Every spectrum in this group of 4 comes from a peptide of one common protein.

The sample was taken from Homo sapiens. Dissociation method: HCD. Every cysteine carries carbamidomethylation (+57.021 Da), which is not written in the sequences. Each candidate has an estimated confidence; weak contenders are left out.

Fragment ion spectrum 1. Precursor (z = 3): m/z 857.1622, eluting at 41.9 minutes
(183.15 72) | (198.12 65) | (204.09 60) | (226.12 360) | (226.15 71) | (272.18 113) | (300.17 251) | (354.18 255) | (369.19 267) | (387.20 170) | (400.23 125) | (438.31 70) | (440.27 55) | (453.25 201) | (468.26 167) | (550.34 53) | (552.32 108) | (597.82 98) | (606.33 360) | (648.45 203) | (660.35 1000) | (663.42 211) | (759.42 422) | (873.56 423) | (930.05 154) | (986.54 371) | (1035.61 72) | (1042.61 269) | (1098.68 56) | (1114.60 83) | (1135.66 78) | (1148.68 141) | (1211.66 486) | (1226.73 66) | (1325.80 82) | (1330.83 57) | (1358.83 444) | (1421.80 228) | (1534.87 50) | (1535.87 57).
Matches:
* LWSVPQPKVLPIPQQVVPYPQR (99%)
What each peak is: 198.12 internal PQ-28; 226.12 internal PQ; 226.15 internal PK; 272.18 a2; 300.17 b2; 354.18 internal PQQ; 369.19 b3-18; 387.20 b3; 400.23 y3; 438.31 internal PKVL; 453.25 internal PQQV; 468.26 b4-18; 550.34 internal PQPKV; 552.32 internal PQQVV; 597.82 y10-17^2+; 606.33 y10^2+; 648.45 internal PKVLPI; 660.35 y5; 663.42 internal PQPKVL; 759.42 y6; 930.05 y16^2+; 986.54 y8; 1035.61 b9; 1042.61 y18^2+; 1114.60 y9; 1135.66 y20^2+; 1148.68 b10; 1211.66 y10; 1330.83 a12; 1358.83 b12; 1421.80 y12; 1534.87 y13; 1535.87 y13 isotope

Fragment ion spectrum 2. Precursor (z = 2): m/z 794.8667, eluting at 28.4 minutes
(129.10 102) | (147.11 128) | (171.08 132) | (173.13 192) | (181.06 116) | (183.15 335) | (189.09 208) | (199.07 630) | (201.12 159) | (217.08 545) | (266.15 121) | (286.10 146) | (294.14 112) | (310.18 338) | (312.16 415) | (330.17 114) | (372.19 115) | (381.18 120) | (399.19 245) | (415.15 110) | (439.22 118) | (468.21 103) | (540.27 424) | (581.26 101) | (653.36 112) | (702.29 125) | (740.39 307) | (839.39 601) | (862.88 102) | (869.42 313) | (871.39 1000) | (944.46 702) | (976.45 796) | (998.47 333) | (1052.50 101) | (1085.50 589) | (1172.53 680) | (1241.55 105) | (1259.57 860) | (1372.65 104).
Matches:
* ESLSSSEESITEYK (99%)
What each peak is: 129.10 y1-18; 147.11 y1; 173.13 internal SL-28; 189.09 a2; 199.07 b2-18; 201.12 internal SL; 217.08 b2; 310.18 y2; 312.16 b3-18; 330.17 b3; 399.19 b4-18; 439.22 y3; 540.27 y4; 653.36 y5; 702.29 b7-18; 740.39 y6; 869.42 y7; 998.47 y8; 1085.50 y9; 1172.53 y10; 1241.55 y11-18; 1259.57 y11; 1372.65 y12

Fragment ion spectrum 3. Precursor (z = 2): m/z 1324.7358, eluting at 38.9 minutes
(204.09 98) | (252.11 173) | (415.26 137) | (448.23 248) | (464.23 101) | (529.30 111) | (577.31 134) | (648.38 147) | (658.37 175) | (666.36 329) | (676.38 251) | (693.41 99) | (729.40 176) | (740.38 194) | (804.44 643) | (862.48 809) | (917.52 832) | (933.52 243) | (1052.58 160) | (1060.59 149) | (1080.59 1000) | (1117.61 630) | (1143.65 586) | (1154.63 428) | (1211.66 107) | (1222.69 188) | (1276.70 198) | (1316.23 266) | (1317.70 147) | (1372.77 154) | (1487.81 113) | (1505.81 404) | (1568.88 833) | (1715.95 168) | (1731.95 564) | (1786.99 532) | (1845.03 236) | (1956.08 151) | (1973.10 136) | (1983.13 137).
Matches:
* LLNPTHQIYPVTQPLAPVHNPISV (99%)
What each peak is: 252.11 internal HN; 415.26 y4; 448.23 internal PVHN; 464.23 internal PTHQ; 529.30 y5; 577.31 internal PTHQI; 648.38 a6; 658.37 b6-18; 666.36 y6; 676.38 b6; 740.38 internal PTHQIY; 804.44 b7; 862.48 y8; 917.52 b8; 933.52 y9; 1052.58 a9; 1060.59 b19^2+; 1080.59 b9; 1117.61 b20^2+; 1143.65 y11; 1154.63 y21^2+; 1211.66 y22^2+; 1222.69 b22^2+; 1276.70 b11; 1316.23 p-17^2+; 1372.77 y13; 1487.81 b13-18; 1505.81 b13; 1568.88 y15; 1715.95 b15; 1731.95 y16; 1786.99 b16; 1845.03 y17; 1956.08 y18-17; 1973.10 y18; 1983.13 b18

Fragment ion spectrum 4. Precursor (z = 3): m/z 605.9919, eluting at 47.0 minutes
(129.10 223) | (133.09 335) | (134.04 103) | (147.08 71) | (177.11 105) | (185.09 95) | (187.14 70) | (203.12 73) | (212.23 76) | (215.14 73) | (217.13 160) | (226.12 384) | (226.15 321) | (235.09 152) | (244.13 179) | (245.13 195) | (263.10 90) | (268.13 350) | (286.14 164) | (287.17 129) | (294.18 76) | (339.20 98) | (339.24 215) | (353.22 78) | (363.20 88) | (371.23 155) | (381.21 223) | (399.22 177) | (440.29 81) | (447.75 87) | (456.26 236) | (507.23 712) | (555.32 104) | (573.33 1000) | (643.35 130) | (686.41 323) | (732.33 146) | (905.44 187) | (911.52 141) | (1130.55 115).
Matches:
* SPTIPFFDPQIPKLTD (99%)
What each peak is: 134.04 y1; 185.09 b2; 187.14 internal TI-28; 215.14 internal TI; 217.13 internal PF-28; 226.12 internal PQ; 226.15 internal PK; 235.09 y2; 245.13 internal PF; 263.10 internal FD; 268.13 b3-18; 286.14 b3; 287.17 y5^2+; 339.20 internal PQI; 339.24 internal IPK; 371.23 a4; 381.21 b4-18; 399.22 b4; 440.29 internal PKLT; 447.75 y8-17^2+; 456.26 y8^2+; 507.23 internal PFFD; 555.32 y5-18; 573.33 y5; 643.35 b6; 686.41 y6; 732.33 internal PFFDPQ; 905.44 b8; 911.52 y8; 1130.55 b10

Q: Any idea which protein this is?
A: Beta-casein (CSN2, P05814).

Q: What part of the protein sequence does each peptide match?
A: ESLSSSEESITEYK (20-33), SPTIPFFDPQIPKLTD (120-135), LWSVPQPKVLPIPQQVVPYPQR (168-189), LLNPTHQIYPVTQPLAPVHNPISV (203-226).

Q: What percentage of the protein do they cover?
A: Coverage = 76/226 residues = 34%.